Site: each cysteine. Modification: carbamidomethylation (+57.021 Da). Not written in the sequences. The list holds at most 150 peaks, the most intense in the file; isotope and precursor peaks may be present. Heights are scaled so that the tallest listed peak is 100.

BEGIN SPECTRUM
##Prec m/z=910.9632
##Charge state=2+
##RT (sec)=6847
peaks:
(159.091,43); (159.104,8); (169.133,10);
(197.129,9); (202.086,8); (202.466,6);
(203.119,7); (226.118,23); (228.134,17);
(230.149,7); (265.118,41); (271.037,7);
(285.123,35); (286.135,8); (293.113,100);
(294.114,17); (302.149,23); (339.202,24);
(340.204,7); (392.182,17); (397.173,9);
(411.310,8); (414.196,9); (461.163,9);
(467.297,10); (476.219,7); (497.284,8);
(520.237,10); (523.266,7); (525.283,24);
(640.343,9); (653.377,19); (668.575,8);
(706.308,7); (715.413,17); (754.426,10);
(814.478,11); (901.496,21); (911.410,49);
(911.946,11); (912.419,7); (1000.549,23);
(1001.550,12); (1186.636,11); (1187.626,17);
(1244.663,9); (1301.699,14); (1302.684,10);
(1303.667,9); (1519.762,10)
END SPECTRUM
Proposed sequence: YEVQGEVFTKPQLWP 0.99
Calculated monoisotopic mass: 1819.9145 Da
Matched intensity: 52%
Bonds covered: 7 of 14
Protein: C-reactive protein (CRP, P02741)
Position in protein: 210-224
Protein's organism: Homo sapiens
Annotated peaks:
imm(W): 159.091
internal-PQ: 226.118
internal-VQ: 228.134
internal-TK: 230.149
a2: 265.118
b2: 293.113
b2 isotope: 294.114
y2: 302.149
internal-PQL: 339.202
internal-PQL isotope: 340.204
b3: 392.182
internal-EVQG: 414.196
internal-KPQL: 467.297
b4: 520.237
y4-H2O: 525.283
y5: 640.343
b6: 706.308
y10: 1244.663
y11: 1301.699
b13: 1519.762

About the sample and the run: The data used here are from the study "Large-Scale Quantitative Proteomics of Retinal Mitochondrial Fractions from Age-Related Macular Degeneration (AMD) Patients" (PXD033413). organism=Homo sapiens. Sample details: material: retinal pigment epithelium, organelle-enriched fraction; clinical group: no AMD (Minnesota Grading System stage 1). Protease used: trypsin. Recorded on Orbitrap Fusion Lumos.